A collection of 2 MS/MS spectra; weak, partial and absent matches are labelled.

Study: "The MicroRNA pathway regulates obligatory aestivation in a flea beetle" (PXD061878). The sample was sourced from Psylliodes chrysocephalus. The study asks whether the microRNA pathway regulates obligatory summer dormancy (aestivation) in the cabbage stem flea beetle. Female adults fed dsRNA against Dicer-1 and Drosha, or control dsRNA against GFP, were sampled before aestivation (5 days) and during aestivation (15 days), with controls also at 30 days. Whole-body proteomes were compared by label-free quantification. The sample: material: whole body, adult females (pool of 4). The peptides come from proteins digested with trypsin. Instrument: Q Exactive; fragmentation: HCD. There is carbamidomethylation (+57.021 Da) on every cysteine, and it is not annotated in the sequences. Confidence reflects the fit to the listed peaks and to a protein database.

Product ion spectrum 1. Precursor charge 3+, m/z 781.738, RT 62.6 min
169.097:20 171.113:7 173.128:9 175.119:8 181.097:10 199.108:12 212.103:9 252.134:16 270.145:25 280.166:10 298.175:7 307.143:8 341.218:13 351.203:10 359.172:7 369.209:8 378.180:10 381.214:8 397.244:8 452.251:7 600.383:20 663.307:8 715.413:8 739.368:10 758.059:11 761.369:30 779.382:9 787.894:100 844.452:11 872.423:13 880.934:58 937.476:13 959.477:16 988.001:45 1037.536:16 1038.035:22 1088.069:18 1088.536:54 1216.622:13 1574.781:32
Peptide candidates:
#1 APTVTLWPNFKEDEDAQILR [0.75]
#2 something else [0.25]
Identified fragments:
169.097 20 b2
171.113 7 internal PT-CO
173.128 9 none
175.119 8 y1
181.097 10 internal PT-H2O
199.108 12 internal PT
212.103 9 internal PN
252.134 16 b3-H2O
270.145 25 b3
280.166 10 internal PTV-H2O
298.175 7 internal PTV
307.143 8 none
341.218 13 none
351.203 10 b4-H2O
359.172 7 internal PNF
369.209 8 none
378.180 10 none
381.214 8 none
397.244 8 none
452.251 7 b5-H2O
600.383 20 y5
663.307 8 none
715.413 8 y6
739.368 10 y12++
758.059 11 y19+++
761.369 30 none
779.382 9 y13-NH3++
787.894 100 y13++
844.452 11 y7
872.423 13 b15++
880.934 58 y14++
937.476 13 y15++
959.477 16 y8
988.001 45 y16++
1037.536 16 y17++
1038.035 22 y17++ iso1
1088.069 18 none
1088.536 54 none
1216.622 13 y10
1574.781 32 y13

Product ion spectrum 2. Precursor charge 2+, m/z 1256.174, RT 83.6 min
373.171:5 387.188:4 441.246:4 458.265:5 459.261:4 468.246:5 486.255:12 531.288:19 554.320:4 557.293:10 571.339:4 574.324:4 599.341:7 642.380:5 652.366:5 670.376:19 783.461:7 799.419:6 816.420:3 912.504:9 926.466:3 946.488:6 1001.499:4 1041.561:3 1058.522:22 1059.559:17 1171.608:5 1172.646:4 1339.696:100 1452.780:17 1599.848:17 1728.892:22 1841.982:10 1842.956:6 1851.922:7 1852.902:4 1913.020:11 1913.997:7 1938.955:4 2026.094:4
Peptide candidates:
#1 LGSEVLAIEFLPAIGGQGIDGEVAR [0.75]
#2 something else [0.25]
Identified fragments:
373.171 5 internal GSEV
387.188 4 b4
441.246 4 none
458.265 5 none
459.261 4 none
468.246 5 b5-H2O
486.255 12 b5
531.288 19 y5
554.320 4 none
557.293 10 none
571.339 4 none
574.324 4 none
599.341 7 b6
642.380 5 a7
652.366 5 b7-H2O
670.376 19 b7
783.461 7 b8
799.419 6 none
816.420 3 y8
912.504 9 b9
926.466 3 y9-H2O
946.488 6 none
1001.499 4 y10
1041.561 3 b10-H2O
1058.522 22 y11
1059.559 17 none
1171.608 5 y12
1172.646 4 b11
1339.696 100 y14
1452.780 17 y15
1599.848 17 y16
1728.892 22 y17
1841.982 10 y18
1842.956 6 none
1851.922 7 none
1852.902 4 none
1913.020 11 y19
1913.997 7 none
1938.955 4 none
2026.094 4 y20